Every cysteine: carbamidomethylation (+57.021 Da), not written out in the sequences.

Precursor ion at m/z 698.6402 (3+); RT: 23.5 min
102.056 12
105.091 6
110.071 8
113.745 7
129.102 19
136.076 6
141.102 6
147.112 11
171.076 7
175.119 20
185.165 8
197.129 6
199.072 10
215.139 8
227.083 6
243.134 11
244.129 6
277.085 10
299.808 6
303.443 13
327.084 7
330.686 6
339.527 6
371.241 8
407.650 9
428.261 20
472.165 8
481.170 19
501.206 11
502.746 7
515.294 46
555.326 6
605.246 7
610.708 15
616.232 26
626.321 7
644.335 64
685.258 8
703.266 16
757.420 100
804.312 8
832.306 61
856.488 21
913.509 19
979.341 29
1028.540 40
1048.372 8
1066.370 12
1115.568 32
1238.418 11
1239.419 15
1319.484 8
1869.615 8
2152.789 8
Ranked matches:
- RGGDDDSEM(ox)SDGVLESGPVR (99%)
PTMs: oxidation on M9; Precursor mass error: +1.0 ppm; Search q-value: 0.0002
Annotation: {"102.056": "immonium E", "175.119": "y1", "197.129": "int PV", "215.139": "int LE-CO", "243.134": "int LE", "277.085": "int EM(ox)", "371.241": "y3", "407.650": "b8-H2O^2", "428.261": "y4", "481.170": "b9-H2O^2", "501.206": "b5", "515.294": "y5", "610.708": "b12-H2O^2", "616.232": "b6", "626.321": "y6-H2O", "644.335": "y6", "685.258": "b7-H2O", "703.266": "b7", "757.420": "y7", "804.312": "a8", "832.306": "b8", "856.488": "y8", "913.509": "y9", "979.341": "b9", "1028.540": "y10", "1048.372": "b10-H2O", "1066.370": "b10", "1115.568": "y11", "1238.418": "b12", "1239.419": "b12 iso1", "1319.484": "b13-H2O"}

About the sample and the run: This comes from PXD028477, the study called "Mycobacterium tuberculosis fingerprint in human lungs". Species listed for the study: Homo sapiens and Mycobacterium tuberculosis H37Rv. The sample: material: exhaled breath condensate; extract: total protein, trypsin digest. The sample was digested using trypsin. Instrument used: Q Exactive HF-X.